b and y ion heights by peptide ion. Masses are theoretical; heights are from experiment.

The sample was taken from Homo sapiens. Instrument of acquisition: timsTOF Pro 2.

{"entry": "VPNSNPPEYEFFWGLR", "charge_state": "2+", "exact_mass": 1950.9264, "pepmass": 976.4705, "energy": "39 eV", "peaks": [[345.224,63,"y3"],[398.203,48,"b4"],[512.246,79,"b5"],[531.304,100,"y4"],[609.299,39,"b6"],[678.372,21,"y5"],[825.441,34,"y6"],[835.394,20,"b8"],[954.483,31,"y7"],[1117.547,46,"y8"],[1127.500,47,"b10"],[1343.642,39,"y10"],[1440.695,26,"y11"],[1641.770,30,"y13"]]}

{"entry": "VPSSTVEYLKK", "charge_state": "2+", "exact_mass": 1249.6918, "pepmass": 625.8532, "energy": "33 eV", "peaks": [[275.208,93,"y2"],[388.292,75,"y3"],[472.240,83,"b5"],[551.355,100,"y4"],[571.309,65,"b6"],[680.398,18,"y5"],[700.351,35,"b7"],[779.466,37,"y6"],[863.415,63,"b8"],[880.514,18,"y7"],[967.546,75,"y8"],[976.499,83,"b9"],[1054.578,100,"y9"],[1104.594,33,"b10"],[1151.631,73,"y10"]]}

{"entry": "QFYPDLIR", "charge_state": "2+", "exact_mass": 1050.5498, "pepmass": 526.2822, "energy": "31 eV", "peaks": [[276.134,5,"b2"],[288.203,4,"y2"],[401.287,13,"y3"],[439.198,3,"b3"],[516.314,19,"y4"],[536.250,4,"b4"],[613.367,100,"y5"],[651.277,3,"b5"],[764.361,2,"b6"],[776.430,43,"y6"],[877.445,3,"b7"],[923.499,10,"y7"]]}

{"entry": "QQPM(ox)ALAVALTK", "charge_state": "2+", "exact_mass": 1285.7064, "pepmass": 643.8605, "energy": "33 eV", "peaks": [[248.160,100,"y2"],[257.124,77,"b2"],[354.177,70,"b3"],[361.245,64,"y3"],[432.282,37,"y4"],[531.350,80,"y5"],[602.387,38,"y6"],[685.334,23,"b6"],[715.471,63,"y7"],[756.371,54,"b7"],[786.508,26,"y8"],[926.476,47,"b9"],[933.544,52,"y9"],[1030.597,78,"y10"],[1140.608,53,"b11"],[1158.655,27,"y11"]]}

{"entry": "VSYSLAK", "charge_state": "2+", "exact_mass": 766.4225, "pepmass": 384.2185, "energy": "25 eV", "peaks": [[218.150,32,"y2"],[331.234,24,"y3"],[350.171,29,"b3"],[418.266,20,"y4"],[581.329,33,"y5"],[621.324,3,"b6"],[668.361,100,"y6"]]}

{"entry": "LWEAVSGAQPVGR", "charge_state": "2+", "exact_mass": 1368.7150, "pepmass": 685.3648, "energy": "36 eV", "peaks": [[300.171,49,"b2"],[428.262,100,"y4"],[429.213,77,"b3"],[500.250,87,"b4"],[599.319,35,"b5"],[627.357,39,"y6"],[684.379,89,"y7"],[686.351,29,"b6"],[771.411,47,"y8"],[870.479,62,"y9"],[941.516,38,"y10"],[1070.559,34,"y11"],[1256.638,54,"y12"]]}

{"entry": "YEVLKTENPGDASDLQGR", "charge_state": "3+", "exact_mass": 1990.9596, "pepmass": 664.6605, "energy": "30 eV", "peaks": [[293.113,35,"b2"],[508.244,83,"y10^2+"],[623.801,100,"b11^2+"],[659.320,26,"b12^2+"],[675.342,81,"y6"],[746.379,47,"y7"],[850.434,54,"y16^2+"],[861.406,55,"y8"],[863.451,11,"b7"],[977.494,48,"b8"],[1015.480,73,"y10"],[1131.568,22,"b10"]]}

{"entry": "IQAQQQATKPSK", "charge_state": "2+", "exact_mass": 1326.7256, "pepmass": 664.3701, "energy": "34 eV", "peaks": [[313.187,59,"b3"],[331.198,100,"y3"],[459.293,60,"y4"],[560.340,41,"y5"],[569.304,36,"b5"],[631.377,45,"y6"],[759.436,68,"y7"],[768.400,12,"b7"],[869.448,71,"b8"],[887.495,32,"y8"],[997.543,54,"b9"],[1015.553,47,"y9"],[1086.590,56,"y10"]]}